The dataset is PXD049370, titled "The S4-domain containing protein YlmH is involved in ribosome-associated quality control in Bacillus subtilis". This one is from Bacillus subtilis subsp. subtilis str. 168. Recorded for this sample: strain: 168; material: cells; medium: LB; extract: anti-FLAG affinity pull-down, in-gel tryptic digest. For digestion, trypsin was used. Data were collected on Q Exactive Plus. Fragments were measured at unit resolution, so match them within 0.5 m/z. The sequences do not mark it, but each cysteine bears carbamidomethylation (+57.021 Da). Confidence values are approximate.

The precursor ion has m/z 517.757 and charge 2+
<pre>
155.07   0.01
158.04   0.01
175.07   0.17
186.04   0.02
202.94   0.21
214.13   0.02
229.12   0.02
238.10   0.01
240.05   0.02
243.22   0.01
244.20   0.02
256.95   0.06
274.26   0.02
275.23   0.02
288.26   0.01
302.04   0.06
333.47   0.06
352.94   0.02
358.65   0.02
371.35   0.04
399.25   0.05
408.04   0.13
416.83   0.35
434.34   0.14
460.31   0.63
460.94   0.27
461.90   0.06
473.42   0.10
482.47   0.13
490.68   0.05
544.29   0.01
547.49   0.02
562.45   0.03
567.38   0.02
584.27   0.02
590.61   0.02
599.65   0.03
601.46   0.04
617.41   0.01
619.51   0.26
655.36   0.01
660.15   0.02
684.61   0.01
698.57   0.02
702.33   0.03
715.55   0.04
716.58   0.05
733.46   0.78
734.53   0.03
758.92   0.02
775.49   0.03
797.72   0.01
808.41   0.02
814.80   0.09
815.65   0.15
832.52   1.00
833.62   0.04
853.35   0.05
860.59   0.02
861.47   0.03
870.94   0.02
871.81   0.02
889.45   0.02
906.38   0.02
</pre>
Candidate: AMVNGQTWK
Confidence: 99%
Also possible: -
PTMs: none | Theoretical neutral mass: 1033.5015 Da | Intensity explained: 63% | Bond coverage: 7 of 8 | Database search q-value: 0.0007 | Protein match: Protein DltD (dltD, P39578) | Protein positions: 189-197 | Species: Bacillus subtilis | Order not fixed by the main ion series: W8-K9
Assignments:
y2 +WK: 333.47
y3 +T: 434.34
y4 +Q: 562.45
y5 +G: 619.51
y6 +N: 733.46
y7 +V: 832.52
y7^2: 416.83
y8^2 +M: 482.47
b2 +AM: 202.94
b5 +VNG: 473.42
b7 +QT: 702.33
y6-H2O: 715.55
y7-H2O^2: 408.04
b4-NH3: 399.25
b6-NH3: 584.27
a2: 175.07
a3: 274.26
a8: 860.59
y6 isotope: 734.53
y7 isotope: 833.62